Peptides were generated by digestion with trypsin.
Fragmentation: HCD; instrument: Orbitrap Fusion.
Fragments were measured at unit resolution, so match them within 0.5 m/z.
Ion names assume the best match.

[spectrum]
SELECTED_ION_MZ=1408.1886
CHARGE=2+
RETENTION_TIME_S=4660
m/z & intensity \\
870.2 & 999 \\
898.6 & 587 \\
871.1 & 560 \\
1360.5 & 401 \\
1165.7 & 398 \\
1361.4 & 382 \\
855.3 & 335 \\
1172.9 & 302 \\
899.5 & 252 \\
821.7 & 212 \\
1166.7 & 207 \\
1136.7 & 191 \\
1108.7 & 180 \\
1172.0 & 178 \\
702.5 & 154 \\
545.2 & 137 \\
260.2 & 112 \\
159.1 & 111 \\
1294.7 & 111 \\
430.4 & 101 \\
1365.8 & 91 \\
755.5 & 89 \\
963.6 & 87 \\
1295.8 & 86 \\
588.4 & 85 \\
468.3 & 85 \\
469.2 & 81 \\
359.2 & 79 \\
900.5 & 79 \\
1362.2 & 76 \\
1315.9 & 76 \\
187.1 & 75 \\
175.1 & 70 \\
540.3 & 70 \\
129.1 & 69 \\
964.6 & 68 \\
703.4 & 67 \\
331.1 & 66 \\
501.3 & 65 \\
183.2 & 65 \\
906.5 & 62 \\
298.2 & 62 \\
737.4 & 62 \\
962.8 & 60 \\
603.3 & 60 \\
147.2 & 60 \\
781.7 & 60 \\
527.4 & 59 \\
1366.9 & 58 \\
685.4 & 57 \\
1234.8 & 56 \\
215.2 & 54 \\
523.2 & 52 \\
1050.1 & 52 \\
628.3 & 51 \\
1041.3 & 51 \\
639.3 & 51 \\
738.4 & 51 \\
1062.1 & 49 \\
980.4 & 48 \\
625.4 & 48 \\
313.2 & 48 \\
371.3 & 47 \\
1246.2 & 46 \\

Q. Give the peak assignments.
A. 129.1 is y_1-H2O; 147.2 is y_1; 187.1 is a_2; 215.2 is b_2; 260.2 is y_2; 359.2 is y_3; 430.4 is y_4; 501.3 is y_5; 545.2 is b_5; 588.4 is y_6; 625.4 is b_6-NH3; 685.4 is y_7-NH3; 702.5 is y_7; 703.4 is y_7 M+1; 737.4 is b_7-H2O; 755.5 is b_7; 898.6 is y_9; 899.5 is y_9 M+1; 1108.7 is y_11; 1165.7 is y_12; 1166.7 is y_12 M+1; 1294.7 is y_13; 1295.8 is y_13 M+1; 1365.8 is y_14; 1366.9 is y_14 M+1

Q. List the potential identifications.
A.
1. TLENSPISSCDTSDAEGPLPVNSAAVLK 0.99

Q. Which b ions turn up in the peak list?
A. b2, b5 and b7.

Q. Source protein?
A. Actin filament-associated protein 1 (Afap1, Q80YS6), residues 676 to 703.

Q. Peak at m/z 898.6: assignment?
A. That peak, m/z 898.6, is y_9: the last 9 residues (PVNSAAVLK), charge 1+.